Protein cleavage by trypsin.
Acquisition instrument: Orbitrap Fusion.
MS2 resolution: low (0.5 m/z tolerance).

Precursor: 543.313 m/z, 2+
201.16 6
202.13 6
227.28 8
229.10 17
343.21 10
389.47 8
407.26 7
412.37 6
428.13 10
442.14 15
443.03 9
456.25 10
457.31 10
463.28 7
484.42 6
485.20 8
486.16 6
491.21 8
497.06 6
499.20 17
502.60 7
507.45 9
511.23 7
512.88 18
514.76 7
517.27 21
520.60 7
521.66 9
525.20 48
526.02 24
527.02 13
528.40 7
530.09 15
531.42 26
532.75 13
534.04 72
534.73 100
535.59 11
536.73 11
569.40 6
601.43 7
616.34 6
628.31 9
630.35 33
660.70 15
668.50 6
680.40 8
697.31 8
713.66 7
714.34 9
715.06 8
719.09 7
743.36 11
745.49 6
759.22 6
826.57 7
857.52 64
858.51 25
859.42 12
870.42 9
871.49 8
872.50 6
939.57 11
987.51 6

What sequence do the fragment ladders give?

Precursor: m/z 543.313; charge: 2+; neutral mass: 1084.611 Da.

y series (read from the C-terminus; start 19.018, water plus a proton):
y ion 517.27: +498.25 = residues not identified by this step
y ion 630.35: +113.08 = L/I
y ion 743.36: +113.01 = L/I
y ion 857.52: +114.16 = N
Last y ion to whole peptide (MH+): 228.10 = a gap consistent with D + L/I, or E + V, or M + P, or N + N

b series read N-terminus first; origin at a proton (1.007):
b2 229.10: +228.09 = a gap consistent with D + L/I, or E + V, or M + P, or N + N
b3 343.21: +114.11 = N
b4 456.25: +113.04 = L/I
b5 569.40: +113.15 = L/I
b6 697.31: +127.91 = K/Q
b7 826.57: +129.26 = E
b8 939.57: +113.00 = L/I
Gap from the last b ion to MH+ - H2O: 128.04 = K/Q

What the steps support is <228.09>NLL(K/Q)EL(K/Q); they leave the rest open. Leu and Ile weigh the same, so both are written L.

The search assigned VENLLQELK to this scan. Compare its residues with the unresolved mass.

The gap of 228.09 is VE, calculated 228.111.
Its calculated mass is 1084.613 Da, and the precursor gives 1084.611.

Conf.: firm
Annotation: 201.16 -> a2, 229.10 -> b2, 343.21 -> b3, 456.25 -> b4, 517.27 -> y4, 534.73 -> precursor-H2O++, 569.40 -> b5, 630.35 -> y5, 680.40 -> b6-NH3, 697.31 -> b6, 743.36 -> y6, 826.57 -> b7, 857.52 -> y7, 858.51 -> y7 isotope, 939.57 -> b8